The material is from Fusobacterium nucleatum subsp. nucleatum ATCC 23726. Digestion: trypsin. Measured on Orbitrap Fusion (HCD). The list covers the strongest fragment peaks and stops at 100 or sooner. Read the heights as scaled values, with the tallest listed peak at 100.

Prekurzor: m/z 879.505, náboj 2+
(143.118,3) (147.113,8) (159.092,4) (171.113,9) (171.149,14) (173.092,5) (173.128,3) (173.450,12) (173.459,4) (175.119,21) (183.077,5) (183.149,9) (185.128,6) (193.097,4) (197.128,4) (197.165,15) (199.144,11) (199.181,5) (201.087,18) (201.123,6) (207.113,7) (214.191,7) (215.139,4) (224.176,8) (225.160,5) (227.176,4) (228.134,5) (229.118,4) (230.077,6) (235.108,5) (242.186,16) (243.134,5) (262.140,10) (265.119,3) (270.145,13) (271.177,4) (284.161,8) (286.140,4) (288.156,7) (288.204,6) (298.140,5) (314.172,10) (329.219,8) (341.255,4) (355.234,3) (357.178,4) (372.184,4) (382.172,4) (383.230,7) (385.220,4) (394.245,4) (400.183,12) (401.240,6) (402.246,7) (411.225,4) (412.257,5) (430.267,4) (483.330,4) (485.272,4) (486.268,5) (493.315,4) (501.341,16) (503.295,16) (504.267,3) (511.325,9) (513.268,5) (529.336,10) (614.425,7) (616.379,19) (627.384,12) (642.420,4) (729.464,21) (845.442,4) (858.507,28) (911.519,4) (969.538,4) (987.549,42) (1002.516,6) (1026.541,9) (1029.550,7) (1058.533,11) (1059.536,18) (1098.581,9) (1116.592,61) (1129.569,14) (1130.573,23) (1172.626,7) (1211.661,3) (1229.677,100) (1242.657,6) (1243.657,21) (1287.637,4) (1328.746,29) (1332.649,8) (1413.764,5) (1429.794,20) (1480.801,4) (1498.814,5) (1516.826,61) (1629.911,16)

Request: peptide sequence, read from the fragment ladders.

The 2+ precursor at m/z 879.505 corresponds to a neutral mass of 1756.995 Da.

The y ions, taken from the C-terminus, build up from water plus a proton (19.018):
y1 175.119: +156.101 = R
y2 288.204: +113.085 = L/I
y3 402.246: +114.042 = N
y4 503.295: +101.049 = T
y5 616.379: +113.084 = L/I
y6 729.464: +113.085 = L/I
y7 858.507: +129.043 = E
y8 987.549: +129.042 = E
y9 1116.592: +129.043 = E
y10 1229.677: +113.085 = L/I
y11 1328.746: +99.069 = V
y12 1429.794: +101.048 = T
y13 1516.826: +87.032 = S
y14 1629.911: +113.085 = L/I
Last y -> MH+ (whole peptide): 128.09 = K

b ions: N-terminus first, starting mass one proton (1.007):
b2 242.186: +241.179 = maybe K + L/I; order not shown
b3 329.219: +87.033 = S
b4 430.267: +101.048 = T
b5 529.336: +99.069 = V
b6 642.420: +113.084 = L/I
b ion 1029.550: +387.130 = a gap (residues unknown)

The matching sequence is KLSTVLEEEILTNIR, which has a calculated mass of 1756.993 Da. The mass differences alone cannot distinguish L from I.

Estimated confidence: high, 99%
Fragment annotation: 1229.677 [y10], 1116.592 [y9], 1516.826 [y13], 987.549 [y8], 1328.746 [y11], 858.507 [y7], 175.119 [y1], 729.464 [y6], 1429.794 [y12], 616.379 [y5], 1629.911 [y14], 501.341 [a5], 503.295 [y4], 242.186 [b2], 270.145 [internal STV-H2O], 529.336 [b5], 1098.581 [y9-H2O], 511.325 [b5-H2O], 329.219 [b3], 224.176 [b2-H2O], 288.156 [internal STV], 1029.550 [b9], 614.425 [a6], 214.191 [a2], 402.246 [y3], 288.204 [y2], 201.123 [internal LS], 401.240 [internal LSTV], 243.134 [internal LE], 1498.814 [y13-H2O], 228.134 [internal NI], 199.181 [internal IL-CO], 486.268 [y4-NH3], 412.257 [b4-H2O], 225.160 [b2-NH3], 271.177 [y2-NH3], 642.420 [b6], 227.176 [internal IL], 969.538 [y8-H2O], 430.267 [b4], 215.139 [internal LT], 485.272 [y8-H2O 2+], 197.128 [internal LT-H2O], 385.220 [y3-NH3], 1211.661 [y10-H2O], 173.128 [internal LS-CO]
Further peaks fit a co-eluting peptide: DGGLGIIAGGGMEPELLR (2+, m/z 877.96): 230.077 [b3], 400.183 [b5], 513.268 [b6], 627.384 [y5], 1058.533 [y10], 1129.569 [y11], 1242.657 [y12]